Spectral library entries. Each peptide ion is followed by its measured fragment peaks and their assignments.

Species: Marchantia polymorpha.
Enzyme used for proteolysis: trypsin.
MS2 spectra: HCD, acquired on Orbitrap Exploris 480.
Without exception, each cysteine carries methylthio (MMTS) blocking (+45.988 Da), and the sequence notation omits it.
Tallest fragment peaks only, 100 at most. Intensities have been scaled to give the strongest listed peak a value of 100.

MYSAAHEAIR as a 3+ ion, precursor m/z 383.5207
121.065(4)
127.050(2)
129.102(3)
130.050(2)
131.081(29) = int. SA-CO
136.075(100) = imm. Y
146.060(4)
148.075(8)
158.092(6) = y1-NH3
159.076(26) = int. SA
172.072(3)
175.119(29) = y1
178.086(6)
181.108(5) = int. AH-CO
192.077(4)
201.086(3) = int. EA
209.103(11) = int. AH
219.112(2)
222.094(37)
223.108(19) = int. YS-CO
230.113(3) = int. SAA
233.092(19) = int. YS-H2O
239.114(2)
251.102(10) = int. YS
267.116(59) = a2
271.176(4) = y2-NH3
280.140(4) = int. AAH
288.203(6) = y2
295.111(3) = b2
295.164(5)
304.128(21)
313.174(88) = y5++
313.197(3)
318.166(2)
320.134(2) = int. AHE-H2O
322.138(5) = b6-H2O++
324.642(3)
331.175(4)
338.146(10) = int. AHE
339.176(6)
345.157(2)
348.692(43) = y6++
359.239(35) = y3
366.693(4)
367.171(8) = int. SAAH
367.520(4)
380.674(2)
395.660(8) = b7++
402.687(6)
409.184(10) = int. AAHE
414.176(3)
414.669(3)
418.721(5) = y8-H2O++
422.193(3)
423.183(3)
423.675(4)
424.171(4)
425.690(5)
427.727(62) = y8++
431.198(19)
432.187(11)
432.720(4)
437.696(4)
445.194(9)
445.689(4)
454.199(33)
459.193(2)
459.708(8)
467.209(3)
467.706(5)
470.271(7) = y4-H2O
471.257(3) = y4-NH3
473.704(5)
476.214(5)
480.712(2)
487.210(2)
487.702(4)
488.214(3)
488.282(77) = y4
489.719(19)
495.718(7)
496.216(14)
500.253(5) = y9-H2O++
500.710(5)
509.258(13) = y9++
509.716(7)
518.229(14)
522.267(3)
524.230(2)
524.727(3)
546.738(3)
567.249(6)
608.314(5) = y5-NH3
625.340(58) = y5
680.336(4)
696.377(46) = y6
767.415(39) = y7
836.435(3) = y8-H2O
854.448(29) = y8
864.429(4)
Conf.: confident

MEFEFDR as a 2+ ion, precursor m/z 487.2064
120.081(42) = imm. F
122.060(4)
122.782(2)
129.102(10)
130.086(3)
131.455(2)
133.636(2)
136.076(3)
140.070(3)
147.113(3)
155.074(2)
158.092(6) = y1-NH3
159.076(3)
170.063(10)
172.152(2)
175.119(50) = y1
185.091(3)
188.074(44)
198.058(3)
199.144(3)
213.087(3)
215.084(3)
231.113(11)
233.095(58) = a2
244.063(3)
249.123(12) = int. EF-CO
254.150(3)
259.109(3) = int. EF-H2O
260.197(3)
261.090(28) = b2
263.103(3) = int. FD
273.119(10) = y2-NH3
277.118(12) = int. EF
290.145(6) = y2
319.238(2)
340.152(2)
357.167(3) = y5++
385.885(2)
408.157(3) = b3
420.188(11) = y3-NH3
437.213(36) = y3
441.196(4)
442.200(5)
444.320(2)
469.229(3)
548.245(6) = y4-H2O
566.256(38) = y4
573.216(2)
574.361(3)
629.365(3)
641.886(2)
645.354(3)
673.438(3)
696.298(4) = y5-NH3
713.244(4)
713.324(100) = y5
716.394(2)
761.996(2)
777.366(2)
784.396(3)
824.355(13) = y6-H2O
842.366(52) = y6
852.354(5)
859.357(3)
1004.119(3)
Conf.: confident